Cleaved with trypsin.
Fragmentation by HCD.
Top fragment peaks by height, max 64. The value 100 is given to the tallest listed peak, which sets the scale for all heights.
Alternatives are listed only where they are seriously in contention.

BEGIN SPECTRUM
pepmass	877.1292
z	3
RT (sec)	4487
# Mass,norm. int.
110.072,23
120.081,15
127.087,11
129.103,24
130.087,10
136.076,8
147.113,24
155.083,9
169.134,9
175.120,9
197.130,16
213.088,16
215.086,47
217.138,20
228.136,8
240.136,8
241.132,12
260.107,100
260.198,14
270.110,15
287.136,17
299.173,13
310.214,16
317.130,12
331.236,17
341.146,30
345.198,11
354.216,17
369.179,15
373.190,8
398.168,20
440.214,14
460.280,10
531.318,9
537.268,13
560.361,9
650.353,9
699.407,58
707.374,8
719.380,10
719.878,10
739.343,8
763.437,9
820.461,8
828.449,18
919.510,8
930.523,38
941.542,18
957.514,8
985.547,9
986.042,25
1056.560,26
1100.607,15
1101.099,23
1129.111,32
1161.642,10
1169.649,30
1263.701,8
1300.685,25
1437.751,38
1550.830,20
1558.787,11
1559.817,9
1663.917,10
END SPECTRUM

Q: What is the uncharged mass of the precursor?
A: Subtract 1.00728 from the m/z and multiply the result by 3: 2628.366 Da.

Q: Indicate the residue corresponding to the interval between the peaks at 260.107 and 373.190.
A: Spacing 113.083 -> leucine or isoleucine (L/I), residue mass 113.084.

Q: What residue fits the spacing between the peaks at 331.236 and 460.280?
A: Gap of 129.044 observed, consistent with residue mass 129.043 for glutamate (E).

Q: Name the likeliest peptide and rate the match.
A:
- GAMLGPDQPVIIHMLDIEPAAEALK - very strong, 99%

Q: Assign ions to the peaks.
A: 147.113 y1; 260.198 y2; 331.236 y3; 460.280 y4; 531.318 y5; 699.407 y7; 828.449 y8; 941.542 y9; 1056.560 y10; 1169.649 y11; 1300.685 y12; 1437.751 y13; 719.380 y13 2+; 1550.830 y14; 1663.917 y15; 930.523 y17 2+; 1129.111 y21 2+; 260.107 b3; 373.190 b4; 129.103 y1-H2O; 130.087 y1-NH3; 985.547 y18-H2O 2+; 986.042 y18-NH3 2+; 345.198 a4; 127.087 int GP-CO; 155.083 int GP; 169.134 int PV-CO; 197.130 int PV; 213.088 int PD; 240.136 int PAA; 270.110 int GPD; 310.214 int PVI; 341.146 int PDQ; 369.179 int EPAA; 398.168 int GPDQ; 440.214 int DQPV; 537.268 int PDQPV; 560.361 int PVIIH; 650.353 int PDQPVI; 110.072 Imm-H; 719.878 y13 2+ M+1

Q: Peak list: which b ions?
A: b3 and b4.

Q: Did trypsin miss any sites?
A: The peptide contains none.

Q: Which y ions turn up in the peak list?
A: y1, y2, y3, y4, y5, y7, y8, y9, y10, y11, y12, y13, y14, y15, y17 and y21.